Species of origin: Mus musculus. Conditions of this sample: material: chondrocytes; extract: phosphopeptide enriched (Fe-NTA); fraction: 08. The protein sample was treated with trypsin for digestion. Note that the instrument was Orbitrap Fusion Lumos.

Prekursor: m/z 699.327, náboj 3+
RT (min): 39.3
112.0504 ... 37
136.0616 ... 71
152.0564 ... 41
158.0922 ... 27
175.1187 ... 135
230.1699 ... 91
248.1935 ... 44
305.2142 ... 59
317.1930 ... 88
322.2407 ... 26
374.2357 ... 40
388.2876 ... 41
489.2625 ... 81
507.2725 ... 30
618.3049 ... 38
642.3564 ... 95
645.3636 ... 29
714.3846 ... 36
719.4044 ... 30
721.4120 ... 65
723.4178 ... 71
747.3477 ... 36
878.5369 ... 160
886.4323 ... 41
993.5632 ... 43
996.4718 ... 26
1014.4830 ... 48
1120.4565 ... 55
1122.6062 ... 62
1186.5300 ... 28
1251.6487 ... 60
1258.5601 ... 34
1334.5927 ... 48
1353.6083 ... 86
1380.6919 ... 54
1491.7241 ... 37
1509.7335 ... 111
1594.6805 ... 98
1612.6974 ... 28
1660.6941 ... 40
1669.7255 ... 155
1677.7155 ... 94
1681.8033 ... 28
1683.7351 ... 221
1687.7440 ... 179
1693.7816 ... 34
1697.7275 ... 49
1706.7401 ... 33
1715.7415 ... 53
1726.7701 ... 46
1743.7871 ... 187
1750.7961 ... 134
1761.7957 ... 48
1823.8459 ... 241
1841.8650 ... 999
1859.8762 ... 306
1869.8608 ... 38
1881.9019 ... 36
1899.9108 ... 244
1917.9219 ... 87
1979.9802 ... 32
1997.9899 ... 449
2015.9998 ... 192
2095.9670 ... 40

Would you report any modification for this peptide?
Yes, the peptide is modified: a TMTpro tag on the N-terminus, phosphorylation on S1 and a TMTpro tag on K8.

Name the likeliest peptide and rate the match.
[+304.2071]-S[+79.9663]DEEEEDK[+304.2071]EAAR (confidence 0.99)

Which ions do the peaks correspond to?
y(1)-NH3 158.0922 | y(1) 175.1187 | tag ion 305.2142 | y(3) 317.1930 | b(2)-H3PO4 489.2625 | b(3)-H3PO4 618.3049 | b(4)-H3PO4 747.3477 | y(5) 878.5369 | y(6) 993.5632 | b(7)-H3PO4 1120.4565 | y(7) 1122.6062 | y(8) 1251.6487 | y(9) 1380.6919 | y(10)-H2O 1491.7241 | y(10) 1509.7335 | b(9)-H3PO4 1681.8033 | p 2095.9670

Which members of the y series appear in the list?
y1, y3, y5, y6, y7, y8, y9 and y10.

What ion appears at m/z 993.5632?
At m/z 993.5632: y(6), corresponding to the last 6 residues (DKEAAR), charge 1+.

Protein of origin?
Elongation factor 1-delta (Eef1d, P57776), residues 162 to 173.

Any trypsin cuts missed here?
1, namely after K8.